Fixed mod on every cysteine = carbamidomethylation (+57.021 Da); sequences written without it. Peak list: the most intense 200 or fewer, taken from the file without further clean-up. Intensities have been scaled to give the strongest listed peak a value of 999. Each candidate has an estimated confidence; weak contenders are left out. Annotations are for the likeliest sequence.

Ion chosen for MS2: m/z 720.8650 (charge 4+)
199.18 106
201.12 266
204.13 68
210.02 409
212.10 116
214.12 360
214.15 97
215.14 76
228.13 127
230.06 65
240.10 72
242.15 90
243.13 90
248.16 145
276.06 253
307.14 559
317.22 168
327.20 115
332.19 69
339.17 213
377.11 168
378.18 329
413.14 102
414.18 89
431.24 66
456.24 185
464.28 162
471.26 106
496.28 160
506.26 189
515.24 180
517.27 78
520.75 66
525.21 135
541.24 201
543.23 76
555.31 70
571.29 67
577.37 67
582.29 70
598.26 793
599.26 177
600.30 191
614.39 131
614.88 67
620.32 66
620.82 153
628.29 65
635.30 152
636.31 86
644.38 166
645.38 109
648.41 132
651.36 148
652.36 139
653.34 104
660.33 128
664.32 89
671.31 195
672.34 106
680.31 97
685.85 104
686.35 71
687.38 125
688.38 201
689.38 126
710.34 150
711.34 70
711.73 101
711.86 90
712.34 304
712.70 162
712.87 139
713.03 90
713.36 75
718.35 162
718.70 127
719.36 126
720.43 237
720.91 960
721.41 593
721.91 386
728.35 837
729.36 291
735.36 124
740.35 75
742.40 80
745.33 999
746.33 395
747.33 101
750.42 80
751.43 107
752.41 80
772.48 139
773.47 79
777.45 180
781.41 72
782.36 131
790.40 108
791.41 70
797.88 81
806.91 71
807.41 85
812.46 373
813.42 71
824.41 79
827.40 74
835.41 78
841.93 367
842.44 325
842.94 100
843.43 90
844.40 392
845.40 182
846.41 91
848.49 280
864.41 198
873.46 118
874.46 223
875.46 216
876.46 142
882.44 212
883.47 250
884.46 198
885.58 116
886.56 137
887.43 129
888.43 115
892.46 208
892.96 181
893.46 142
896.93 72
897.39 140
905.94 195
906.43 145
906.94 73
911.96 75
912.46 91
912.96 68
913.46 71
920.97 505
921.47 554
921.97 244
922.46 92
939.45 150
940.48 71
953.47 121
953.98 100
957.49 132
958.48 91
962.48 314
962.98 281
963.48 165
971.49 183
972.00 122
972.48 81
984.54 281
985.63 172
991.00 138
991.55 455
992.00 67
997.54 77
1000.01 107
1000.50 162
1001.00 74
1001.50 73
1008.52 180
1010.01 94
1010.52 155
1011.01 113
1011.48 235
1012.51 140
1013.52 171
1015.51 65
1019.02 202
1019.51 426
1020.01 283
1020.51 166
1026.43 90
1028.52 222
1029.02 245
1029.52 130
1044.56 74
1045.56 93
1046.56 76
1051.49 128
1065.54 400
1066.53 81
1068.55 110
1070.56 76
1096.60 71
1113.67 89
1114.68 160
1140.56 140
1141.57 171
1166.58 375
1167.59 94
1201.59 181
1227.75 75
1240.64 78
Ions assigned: 307.14 -> y2 +CK, 378.18 -> y3 +A, 541.24 -> y4 +Y, 598.26 -> y5 +G, 745.33 -> y6 +F, 844.40 -> y7 +V, 957.49 -> y8 +L, 1070.56 -> y9 +L, 813.42 -> y14²⁺, 841.93 -> y15²⁺ +G, 892.46 -> y16²⁺ +T, 920.97 -> y17²⁺ +G, 971.49 -> y18²⁺ +T, 1000.01 -> y19²⁺ +G, 1028.52 -> y20²⁺ +G, 718.35 -> y21³⁺ +P, 214.12 -> b3 +GGV, 471.26 -> b5 +KE, 600.30 -> b6 +E, 728.35 -> b8 +AG, 882.44 -> b10 +PG, 939.45 -> b11 +G, 520.75 -> b12²⁺ +T, 628.29 -> b15²⁺ +GTG, 905.94 -> b20²⁺, 962.48 -> b21²⁺ +L, 1019.02 -> b22²⁺ +L, 1068.55 -> b23²⁺ +V, 712.70 -> b23³⁺, 911.96 -> y17-H2O²⁺, 912.46 -> y17-NH3²⁺, 991.00 -> y19-H2O²⁺, 1019.51 -> y20-H2O²⁺, 582.29 -> b6-H2O, 710.34 -> b8-H2O, 807.41 -> b9-H2O, 864.41 -> b10-H2O, 896.93 -> b20-H2O²⁺, 953.47 -> b21-H2O²⁺, 1010.01 -> b22-H2O²⁺, 1010.52 -> b22-NH3²⁺, 212.10 -> internal GPG, 215.14 -> internal EL-CO, 243.13 -> internal EL, 599.26 -> y5 iso1, 711.34 -> b8-H2O iso1, 713.03 -> b23³⁺ iso1, 713.36 -> b23³⁺ iso2, 729.36 -> b8 iso1, 746.33 -> y6 iso1, 747.33 -> y6 iso2, 842.44 -> y15²⁺ iso1, 842.94 -> y15²⁺ iso2, 843.43 -> y15²⁺ iso3, 845.40 -> y7 iso1, 846.41 -> y7 iso2, 892.96 -> y16²⁺ iso1, 893.46 -> y16²⁺ iso2, 906.43 -> b20²⁺ iso1, 906.94 -> b20²⁺ iso2, 912.96 -> y17-NH3²⁺ iso1, 913.46 -> y17-NH3²⁺ iso2, 921.47 -> y17²⁺ iso1, 921.97 -> y17²⁺ iso2, 922.46 -> y17²⁺ iso3, 953.98 -> b21-H2O²⁺ iso1, 958.48 -> y8 iso1, 962.98 -> b21²⁺ iso1, 963.48 -> b21²⁺ iso2, 972.00 -> y18²⁺ iso1, 1000.50 -> y19²⁺ iso1, 1001.00 -> y19²⁺ iso2, 1001.50 -> y19²⁺ iso3, 1011.01 -> b22-NH3²⁺ iso1, 1020.01 -> y20-H2O²⁺ iso1, 1020.51 -> y20-H2O²⁺ iso2, 1029.02 -> y20²⁺ iso1, 1029.52 -> y20²⁺ iso2
Peptide call: GGVKEEAGPGGTGTGGNRVELLVFGYACK - 0.99
Formula: C124H198N36O41S
Calculated mass: 2879.4236 Da
Precursor error: +2.5 ppm
Matched intensity: 46%
Bonds covered: 19 of 28
Source protein: Splicing factor, suppressor of white-apricot homolog (Sfswap, Q3USH5)
Position in protein: 15-43

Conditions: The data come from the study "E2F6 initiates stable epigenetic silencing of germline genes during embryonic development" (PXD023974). organism=Mus musculus. Experimental condition: strain: E14TG2a embryonic stem cells; material: nuclear extract; genotype: 3xHA-E2F6 expressing; treatment: anti-HA immunoprecipitation. Acquired on Q Exactive Plus.